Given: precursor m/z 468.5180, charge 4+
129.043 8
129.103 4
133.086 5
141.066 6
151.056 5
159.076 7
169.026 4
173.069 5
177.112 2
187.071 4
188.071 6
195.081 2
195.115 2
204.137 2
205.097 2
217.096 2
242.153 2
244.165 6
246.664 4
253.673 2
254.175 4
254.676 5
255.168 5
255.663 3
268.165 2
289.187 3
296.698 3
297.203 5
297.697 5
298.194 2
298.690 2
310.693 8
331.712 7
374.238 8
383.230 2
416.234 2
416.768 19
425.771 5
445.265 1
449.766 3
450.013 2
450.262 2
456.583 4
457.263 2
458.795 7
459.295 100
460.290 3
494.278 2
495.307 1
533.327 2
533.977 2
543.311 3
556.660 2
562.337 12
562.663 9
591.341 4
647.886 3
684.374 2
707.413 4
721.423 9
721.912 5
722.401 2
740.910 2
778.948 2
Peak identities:
244.17 y2 +PK
495.31 y12+++
533.33 y13+++ +N
562.34 y14+++ +S
187.07 b2 +GE
684.37 b12++
456.58 b12+++
740.91 b13++ +L
494.28 b13+++
543.31 b14+++ +F
129.10 y1-H2O
159.08 a2
Possible sequences:
#1 GESNKIPRLRTDLFPK | 90%
Formula: C83H139N25O24
Precursor mass error: +0.2 ppm
Intensity explained: 14%
Bond coverage: 6 of 15
Protein match: Serglycin (SRGN, P10124)
Neutral mass: 1870.043 Da
Order not shown by the fragments: G1-E2, K5-D12, P15-K16

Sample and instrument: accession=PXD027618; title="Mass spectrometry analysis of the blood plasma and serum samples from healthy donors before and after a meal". Sample organism: Homo sapiens. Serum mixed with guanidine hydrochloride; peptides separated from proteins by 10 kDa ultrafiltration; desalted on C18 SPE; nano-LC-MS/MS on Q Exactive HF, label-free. Sample conditions: material: blood serum; clinical group: healthy; extract: endogenous peptides (below 10 kDa ultrafiltrate, C18 desalted). The peptides were analyzed without enzymatic digestion. What were the spectra measured on? Q Exactive HF.